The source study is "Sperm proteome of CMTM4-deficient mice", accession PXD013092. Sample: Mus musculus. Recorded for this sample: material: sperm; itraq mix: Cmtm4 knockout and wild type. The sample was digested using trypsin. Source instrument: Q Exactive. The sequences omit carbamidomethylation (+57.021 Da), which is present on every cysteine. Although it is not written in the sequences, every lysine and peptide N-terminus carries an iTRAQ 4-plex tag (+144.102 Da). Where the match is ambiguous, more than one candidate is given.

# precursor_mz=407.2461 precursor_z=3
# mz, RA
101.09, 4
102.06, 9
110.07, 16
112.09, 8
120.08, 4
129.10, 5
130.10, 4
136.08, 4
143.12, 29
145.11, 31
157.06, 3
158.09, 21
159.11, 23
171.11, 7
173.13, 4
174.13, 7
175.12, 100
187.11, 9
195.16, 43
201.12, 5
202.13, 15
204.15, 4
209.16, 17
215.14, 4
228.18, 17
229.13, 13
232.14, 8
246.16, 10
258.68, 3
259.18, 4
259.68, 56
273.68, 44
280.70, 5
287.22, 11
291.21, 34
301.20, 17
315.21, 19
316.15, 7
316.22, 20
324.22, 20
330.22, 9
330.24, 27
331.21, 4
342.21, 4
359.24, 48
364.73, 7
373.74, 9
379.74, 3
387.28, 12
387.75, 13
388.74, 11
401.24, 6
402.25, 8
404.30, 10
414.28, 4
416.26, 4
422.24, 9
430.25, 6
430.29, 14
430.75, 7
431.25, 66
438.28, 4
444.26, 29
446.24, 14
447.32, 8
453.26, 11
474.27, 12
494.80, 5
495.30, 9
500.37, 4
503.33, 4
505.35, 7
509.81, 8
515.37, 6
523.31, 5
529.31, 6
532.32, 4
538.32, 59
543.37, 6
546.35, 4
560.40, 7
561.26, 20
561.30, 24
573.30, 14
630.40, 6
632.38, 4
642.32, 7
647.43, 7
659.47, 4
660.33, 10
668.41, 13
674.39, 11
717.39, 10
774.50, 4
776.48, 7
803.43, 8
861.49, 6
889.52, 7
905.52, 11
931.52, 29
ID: GIEESLKR, 99%
PTMs: only the fixed ones
Chemical formula: C47[13C]6H94N14[15N]2O16
Mass error: -0.9 ppm
Share of listed intensity explained: 31%
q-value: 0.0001
Species: Mus musculus
Measured neutral mass: 1218.716 Da
Ions assigned: 175.12 [y1] | 447.32 [y2] | 560.40 [y3] | 280.70 [y3^2+] | 647.43 [y4] | 324.22 [y4^2+] | 776.48 [y5] | 388.74 [y5^2+] | 905.52 [y6] | 453.26 [y6^2+] | 509.81 [y7^2+] | 202.13 [b1] | 315.21 [b2] | 444.26 [b3] | 573.30 [b4] | 660.33 [b5] | 523.31 [b7^2+] | 158.09 [y1-NH3] | 430.29 [y2-NH3] | 543.37 [y3-NH3] | 630.40 [y4-NH3] | 379.74 [y5-H2O^2+] | 642.32 [b5-H2O] | 174.13 [a1] | 287.22 [a2] | 416.26 [a3] | 401.24 [prec-H2O^3+] | 102.06 [imm. E] | 112.09 [imm. R-NH3] | 145.11 [whole tag]